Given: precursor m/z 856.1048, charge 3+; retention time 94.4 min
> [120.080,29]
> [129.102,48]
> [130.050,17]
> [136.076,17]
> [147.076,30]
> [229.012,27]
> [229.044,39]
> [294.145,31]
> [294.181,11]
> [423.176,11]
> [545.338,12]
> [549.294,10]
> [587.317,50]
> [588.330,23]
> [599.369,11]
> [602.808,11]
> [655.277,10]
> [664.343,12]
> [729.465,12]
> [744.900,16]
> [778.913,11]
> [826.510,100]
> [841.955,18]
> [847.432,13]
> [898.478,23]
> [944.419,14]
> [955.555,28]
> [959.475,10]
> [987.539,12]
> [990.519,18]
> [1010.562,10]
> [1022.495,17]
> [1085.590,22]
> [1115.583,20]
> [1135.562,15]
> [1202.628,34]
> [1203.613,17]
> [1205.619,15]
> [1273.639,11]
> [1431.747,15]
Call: KLQLEYC[+57.0215]SLSAASC[+57.0215]EPLASVLRA (confidence 90%)
Molecular formula: C110H184N30O36S2 | Species: Homo sapiens | Neutral mass: 2565.293 Da | Order not shown by the fragments: K1-S8, S10-A11, L17-A18, S19-A23
Annotation: 826.510 = y8, 1202.628 = y11, 955.555 = y9, 1115.583 = y10, 136.076 = imm(Y), 1022.495 = b8, 1431.747 = y14, 1135.562 = b9, 545.338 = y5, 664.343 = y13-NH3^2, 729.465 = y7, 602.808 = b10-H2O^2, 1273.639 = y12, 549.294 = y10-H2O^2

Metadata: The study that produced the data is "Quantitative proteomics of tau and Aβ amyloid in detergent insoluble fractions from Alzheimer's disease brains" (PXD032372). Sample organism: Homo sapiens. Sample details: material: frontal cortex; clinical group: Alzheimer's disease. Peptides were generated by digestion with Lys-N. Fragmentation was carried out by HCD, with Orbitrap Eclipse as the instrument.